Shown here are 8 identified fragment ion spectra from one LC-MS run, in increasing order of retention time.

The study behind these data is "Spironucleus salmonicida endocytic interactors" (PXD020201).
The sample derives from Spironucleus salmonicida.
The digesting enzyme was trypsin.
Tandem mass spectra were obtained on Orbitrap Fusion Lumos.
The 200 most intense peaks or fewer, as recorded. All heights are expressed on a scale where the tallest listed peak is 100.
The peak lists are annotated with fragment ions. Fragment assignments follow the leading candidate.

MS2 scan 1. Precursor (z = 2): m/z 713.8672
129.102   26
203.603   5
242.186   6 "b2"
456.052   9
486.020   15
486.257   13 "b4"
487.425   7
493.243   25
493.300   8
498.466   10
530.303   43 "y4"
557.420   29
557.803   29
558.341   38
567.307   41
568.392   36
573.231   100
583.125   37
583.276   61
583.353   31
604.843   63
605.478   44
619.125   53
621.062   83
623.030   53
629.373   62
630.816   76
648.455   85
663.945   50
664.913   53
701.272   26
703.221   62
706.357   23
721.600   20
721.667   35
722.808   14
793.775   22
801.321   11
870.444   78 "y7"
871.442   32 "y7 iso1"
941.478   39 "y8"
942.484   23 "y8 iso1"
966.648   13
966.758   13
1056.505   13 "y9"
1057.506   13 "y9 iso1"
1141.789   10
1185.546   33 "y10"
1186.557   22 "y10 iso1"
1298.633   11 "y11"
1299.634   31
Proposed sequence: KLEDAPQDNIQR
Confidence: 90%
Alternatives: n/a

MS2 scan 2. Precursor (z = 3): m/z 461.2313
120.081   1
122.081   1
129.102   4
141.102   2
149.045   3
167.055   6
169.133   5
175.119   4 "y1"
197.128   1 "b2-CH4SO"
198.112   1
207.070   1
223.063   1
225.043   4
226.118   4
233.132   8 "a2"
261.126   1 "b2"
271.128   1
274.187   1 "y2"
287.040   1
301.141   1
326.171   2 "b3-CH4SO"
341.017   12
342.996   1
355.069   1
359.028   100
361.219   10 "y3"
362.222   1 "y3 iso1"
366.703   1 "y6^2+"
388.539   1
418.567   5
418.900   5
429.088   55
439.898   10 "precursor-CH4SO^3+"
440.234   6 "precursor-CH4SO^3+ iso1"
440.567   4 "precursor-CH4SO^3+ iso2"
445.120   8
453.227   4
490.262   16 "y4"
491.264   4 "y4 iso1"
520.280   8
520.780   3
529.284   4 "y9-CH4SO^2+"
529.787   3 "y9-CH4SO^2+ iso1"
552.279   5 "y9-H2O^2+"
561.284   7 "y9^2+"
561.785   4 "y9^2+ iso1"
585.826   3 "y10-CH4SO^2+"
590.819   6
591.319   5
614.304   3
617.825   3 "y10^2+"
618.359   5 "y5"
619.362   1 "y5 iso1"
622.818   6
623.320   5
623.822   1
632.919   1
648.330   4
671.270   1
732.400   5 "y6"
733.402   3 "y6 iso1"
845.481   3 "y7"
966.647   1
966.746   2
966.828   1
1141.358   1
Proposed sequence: M[+15.9949]IEM[+15.9949]LNKESVR
Confidence: 99%
Alternatives: n/a

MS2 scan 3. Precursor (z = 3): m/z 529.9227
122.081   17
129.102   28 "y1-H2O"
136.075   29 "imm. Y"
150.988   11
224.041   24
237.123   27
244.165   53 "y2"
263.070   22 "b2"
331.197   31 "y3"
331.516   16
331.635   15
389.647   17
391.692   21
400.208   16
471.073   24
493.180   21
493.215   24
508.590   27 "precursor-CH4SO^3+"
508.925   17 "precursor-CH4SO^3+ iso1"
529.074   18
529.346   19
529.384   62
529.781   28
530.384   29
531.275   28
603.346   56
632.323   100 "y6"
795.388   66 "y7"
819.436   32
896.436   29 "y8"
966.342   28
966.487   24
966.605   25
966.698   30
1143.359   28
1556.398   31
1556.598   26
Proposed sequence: M[+15.9949]DTSKITYTAESPK
Confidence: 90%
Alternatives: n/a

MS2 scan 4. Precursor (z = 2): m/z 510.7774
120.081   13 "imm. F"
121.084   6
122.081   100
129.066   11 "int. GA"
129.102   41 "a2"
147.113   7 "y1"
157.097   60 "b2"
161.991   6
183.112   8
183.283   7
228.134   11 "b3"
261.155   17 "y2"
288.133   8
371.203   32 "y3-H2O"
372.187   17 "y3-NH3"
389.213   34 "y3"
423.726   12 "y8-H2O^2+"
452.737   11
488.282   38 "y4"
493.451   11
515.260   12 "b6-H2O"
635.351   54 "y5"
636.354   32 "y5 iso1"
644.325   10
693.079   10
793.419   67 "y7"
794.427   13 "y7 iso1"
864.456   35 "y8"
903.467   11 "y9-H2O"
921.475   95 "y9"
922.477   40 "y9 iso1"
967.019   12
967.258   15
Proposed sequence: VGAGTFVQNK
Confidence: 99%
Alternatives: n/a

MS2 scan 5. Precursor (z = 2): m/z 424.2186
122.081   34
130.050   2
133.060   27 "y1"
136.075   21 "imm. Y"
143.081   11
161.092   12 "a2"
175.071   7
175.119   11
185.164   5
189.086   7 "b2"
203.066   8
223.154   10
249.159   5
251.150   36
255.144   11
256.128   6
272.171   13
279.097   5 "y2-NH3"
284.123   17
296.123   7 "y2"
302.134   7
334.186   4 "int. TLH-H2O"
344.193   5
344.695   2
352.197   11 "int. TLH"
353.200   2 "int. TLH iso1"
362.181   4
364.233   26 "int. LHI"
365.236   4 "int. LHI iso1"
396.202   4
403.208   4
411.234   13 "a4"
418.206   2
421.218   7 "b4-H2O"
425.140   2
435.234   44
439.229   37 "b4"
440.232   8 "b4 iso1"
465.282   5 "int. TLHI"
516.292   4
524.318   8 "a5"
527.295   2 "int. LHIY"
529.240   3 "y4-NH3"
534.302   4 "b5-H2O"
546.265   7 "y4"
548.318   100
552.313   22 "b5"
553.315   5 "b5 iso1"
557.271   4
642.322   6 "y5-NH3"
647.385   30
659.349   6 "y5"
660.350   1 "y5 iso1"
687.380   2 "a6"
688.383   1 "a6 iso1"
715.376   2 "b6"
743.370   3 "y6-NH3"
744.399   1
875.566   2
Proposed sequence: STLHIYN
Confidence: 98%
Alternatives: n/a

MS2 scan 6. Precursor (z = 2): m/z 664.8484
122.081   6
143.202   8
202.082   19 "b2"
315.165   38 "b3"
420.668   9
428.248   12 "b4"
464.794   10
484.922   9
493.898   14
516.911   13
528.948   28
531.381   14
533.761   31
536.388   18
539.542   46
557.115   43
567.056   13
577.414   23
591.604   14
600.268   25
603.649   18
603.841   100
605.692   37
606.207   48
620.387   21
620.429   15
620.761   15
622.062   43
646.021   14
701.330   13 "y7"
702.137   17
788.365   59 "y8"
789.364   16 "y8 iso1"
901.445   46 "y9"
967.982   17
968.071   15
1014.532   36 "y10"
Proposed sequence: SNIIISGPNNSGR
Confidence: 90%
Alternatives: n/a

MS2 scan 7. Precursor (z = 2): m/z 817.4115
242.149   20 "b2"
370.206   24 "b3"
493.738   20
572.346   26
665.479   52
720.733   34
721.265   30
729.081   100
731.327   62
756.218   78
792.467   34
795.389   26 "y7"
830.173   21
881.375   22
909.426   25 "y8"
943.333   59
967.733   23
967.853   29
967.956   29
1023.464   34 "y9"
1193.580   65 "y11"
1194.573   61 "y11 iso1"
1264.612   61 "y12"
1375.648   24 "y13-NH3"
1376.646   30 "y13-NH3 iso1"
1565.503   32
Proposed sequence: LQQAGINNAIDDYAK
Confidence: 90%
Alternatives: n/a

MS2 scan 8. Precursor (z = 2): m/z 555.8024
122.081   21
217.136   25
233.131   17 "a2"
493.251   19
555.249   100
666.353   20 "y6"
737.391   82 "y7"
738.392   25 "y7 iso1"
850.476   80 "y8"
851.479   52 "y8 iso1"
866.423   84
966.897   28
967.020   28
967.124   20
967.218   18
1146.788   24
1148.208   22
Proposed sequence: M[+15.9949]IIATFSGVR
Confidence: 90%
Alternatives: n/a